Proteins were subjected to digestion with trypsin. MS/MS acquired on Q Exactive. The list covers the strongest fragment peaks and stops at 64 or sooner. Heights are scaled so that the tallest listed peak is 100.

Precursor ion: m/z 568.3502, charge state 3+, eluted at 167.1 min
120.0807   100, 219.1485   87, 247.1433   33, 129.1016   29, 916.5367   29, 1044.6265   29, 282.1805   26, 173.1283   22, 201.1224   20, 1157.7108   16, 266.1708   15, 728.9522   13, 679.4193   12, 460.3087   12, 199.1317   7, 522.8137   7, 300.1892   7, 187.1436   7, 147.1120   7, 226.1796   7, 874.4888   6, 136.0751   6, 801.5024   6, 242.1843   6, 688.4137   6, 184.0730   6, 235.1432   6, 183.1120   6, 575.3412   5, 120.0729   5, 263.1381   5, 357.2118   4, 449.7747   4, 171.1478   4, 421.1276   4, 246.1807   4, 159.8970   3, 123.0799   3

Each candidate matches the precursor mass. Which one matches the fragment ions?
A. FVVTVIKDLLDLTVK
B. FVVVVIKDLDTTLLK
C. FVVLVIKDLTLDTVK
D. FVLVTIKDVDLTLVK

A

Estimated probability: 99%
What each peak is: 120.0807 (F immonium), 219.1485 (a2), 247.1433 (b2), 129.1016 (y1-18), 916.5367 (y8), 1044.6265 (y9), 282.1805 (internal-VVT-18), 173.1283 (internal-VT-28), 201.1224 (internal-VT), 1157.7108 (y10), 728.9522 (y13^2+), 679.4193 (y12^2+), 460.3087 (y4), 522.8137 (y9^2+), 300.1892 (internal-VVT), 147.1120 (y1), 801.5024 (y7), 242.1843 (internal-IK), 688.4137 (y6), 183.1120 (internal-VT-18), 575.3412 (y5), 357.2118 (internal-IKD), 449.7747 (y8-18^2+), 246.1807 (y2)